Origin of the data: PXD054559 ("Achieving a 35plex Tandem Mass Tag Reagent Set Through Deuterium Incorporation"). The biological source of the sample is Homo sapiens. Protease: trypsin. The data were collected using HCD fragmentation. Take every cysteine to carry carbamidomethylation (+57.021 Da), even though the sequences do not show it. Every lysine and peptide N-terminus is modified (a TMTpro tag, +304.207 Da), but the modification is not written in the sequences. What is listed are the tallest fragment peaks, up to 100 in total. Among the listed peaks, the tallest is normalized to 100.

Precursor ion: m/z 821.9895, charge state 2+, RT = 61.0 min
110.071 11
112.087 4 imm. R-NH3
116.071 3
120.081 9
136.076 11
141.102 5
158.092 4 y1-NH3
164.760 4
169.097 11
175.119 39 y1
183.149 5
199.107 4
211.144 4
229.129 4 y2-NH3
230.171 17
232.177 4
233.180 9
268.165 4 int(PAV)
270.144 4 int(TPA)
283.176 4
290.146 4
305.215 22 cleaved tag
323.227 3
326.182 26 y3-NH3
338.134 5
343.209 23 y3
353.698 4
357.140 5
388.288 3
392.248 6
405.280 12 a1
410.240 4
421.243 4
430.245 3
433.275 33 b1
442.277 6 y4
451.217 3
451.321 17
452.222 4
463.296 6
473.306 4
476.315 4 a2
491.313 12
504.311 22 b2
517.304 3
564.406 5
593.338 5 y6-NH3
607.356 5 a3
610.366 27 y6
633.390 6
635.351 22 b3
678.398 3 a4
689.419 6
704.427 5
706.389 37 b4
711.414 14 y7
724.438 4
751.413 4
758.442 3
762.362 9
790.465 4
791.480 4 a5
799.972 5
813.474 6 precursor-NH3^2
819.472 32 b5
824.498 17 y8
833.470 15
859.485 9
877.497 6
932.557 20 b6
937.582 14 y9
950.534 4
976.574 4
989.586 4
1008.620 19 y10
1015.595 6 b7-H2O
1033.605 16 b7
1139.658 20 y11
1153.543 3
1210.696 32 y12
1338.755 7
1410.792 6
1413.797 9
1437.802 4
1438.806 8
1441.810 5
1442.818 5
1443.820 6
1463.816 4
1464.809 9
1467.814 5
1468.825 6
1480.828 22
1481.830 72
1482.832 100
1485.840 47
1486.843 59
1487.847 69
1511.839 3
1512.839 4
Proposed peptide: QAMAILTPAVPAR
Reliability: near certain
PTMs: only the fixed ones | Mass error: +5.1 ppm | Bond coverage: 10 of 12 | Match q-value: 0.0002 | Protein match: Transformation/transcription domain-associated protein (TRRAP, Q9Y4A5) | Position in protein: 1922-1934